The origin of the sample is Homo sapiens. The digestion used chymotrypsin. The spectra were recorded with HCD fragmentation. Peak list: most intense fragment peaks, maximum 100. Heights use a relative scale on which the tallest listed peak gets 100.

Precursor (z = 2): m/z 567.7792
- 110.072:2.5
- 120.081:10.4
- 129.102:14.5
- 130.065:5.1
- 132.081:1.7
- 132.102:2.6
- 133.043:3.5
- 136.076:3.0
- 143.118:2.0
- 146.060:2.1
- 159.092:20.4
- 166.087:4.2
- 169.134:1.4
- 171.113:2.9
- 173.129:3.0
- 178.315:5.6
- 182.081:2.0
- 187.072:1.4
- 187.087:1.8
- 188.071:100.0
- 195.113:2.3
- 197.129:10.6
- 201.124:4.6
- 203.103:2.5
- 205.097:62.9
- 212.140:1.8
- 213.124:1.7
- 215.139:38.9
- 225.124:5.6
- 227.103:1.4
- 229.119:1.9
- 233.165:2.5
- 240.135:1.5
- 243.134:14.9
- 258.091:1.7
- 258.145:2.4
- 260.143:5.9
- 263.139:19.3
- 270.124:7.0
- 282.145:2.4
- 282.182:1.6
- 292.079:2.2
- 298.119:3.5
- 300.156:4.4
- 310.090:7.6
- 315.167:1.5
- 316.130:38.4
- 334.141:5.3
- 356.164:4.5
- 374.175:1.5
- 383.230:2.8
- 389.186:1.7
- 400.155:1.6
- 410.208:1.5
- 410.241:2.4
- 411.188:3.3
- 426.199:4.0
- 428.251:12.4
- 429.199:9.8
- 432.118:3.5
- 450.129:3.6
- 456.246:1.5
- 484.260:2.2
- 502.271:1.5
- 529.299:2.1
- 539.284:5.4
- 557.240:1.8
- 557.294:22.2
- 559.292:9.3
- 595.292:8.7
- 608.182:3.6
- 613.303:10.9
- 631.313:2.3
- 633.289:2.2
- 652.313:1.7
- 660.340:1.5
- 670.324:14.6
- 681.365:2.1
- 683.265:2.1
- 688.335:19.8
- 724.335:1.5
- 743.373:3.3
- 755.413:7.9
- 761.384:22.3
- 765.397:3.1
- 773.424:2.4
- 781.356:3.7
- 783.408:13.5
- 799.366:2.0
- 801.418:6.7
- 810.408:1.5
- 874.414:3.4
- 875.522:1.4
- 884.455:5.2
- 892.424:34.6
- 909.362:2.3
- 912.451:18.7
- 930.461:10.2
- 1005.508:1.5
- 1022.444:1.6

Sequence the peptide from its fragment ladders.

From precursor m/z 567.7792 and charge 2+, the neutral mass comes to 1133.544 Da.

Stepping through the y ions from the C-terminus, beginning from water plus a proton (19.018):
y1 205.097: +186.079 = W
y2 334.141: +129.044 = E
y? 633.289: +299.148 = a mass that would fit L/I + W
y? 761.384: +128.095 = K
y? 892.424: +131.040 = M
y? 1005.508: +113.084 = L/I
Difference between MH+ and the last y ion: 129.04 = E

From a start of one proton (1.007), the b ions read from the N-terminal end:
b2 243.134: +242.127 = a mass that would fit E + L/I, or K + N
b3 374.175: +131.041 = M
b4 502.271: +128.096 = K
b5 631.313: +129.042 = E
b6 688.335: +57.022 = G
b7 801.418: +113.083 = L/I
b8 930.461: +129.043 = E
Subtract the last b ion from the whole peptide (MH+, less water): 186.08 = W

It matches ELMKEGLEW, which is 1133.543 Da by calculation. The mass differences alone cannot distinguish L from I.

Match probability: 0.99
Fragment assignments: 205.097: y1 | 334.141: y2 | 633.289: y5 | 761.384: y6 | 892.424: y7 | 1005.508: y8 | 243.134: b2 | 374.175: b3 | 502.271: b4 | 631.313: b5 | 688.335: b6 | 801.418: b7 | 930.461: b8 | 187.087: y1-H2O | 316.130: y2-H2O | 743.373: y6-H2O | 874.414: y7-H2O | 225.124: b2-H2O | 356.164: b3-H2O | 484.260: b4-H2O | 613.303: b5-H2O | 670.324: b6-H2O | 783.408: b7-H2O | 912.451: b8-H2O | 215.139: a2 | 660.340: a6 | 773.424: a7 | 143.118: internal-GL-CO | 171.113: internal-GL | 187.072: internal-EG | 240.135: internal-KE-H2O | 258.145: internal-KE | 260.143: internal-MK | 282.145: internal-EGL-H2O | 300.156: internal-EGL | 315.167: internal-KEG | 389.186: internal-MKE | 428.251: internal-KEGL | 429.199: internal-EGLE | 159.092: immonium W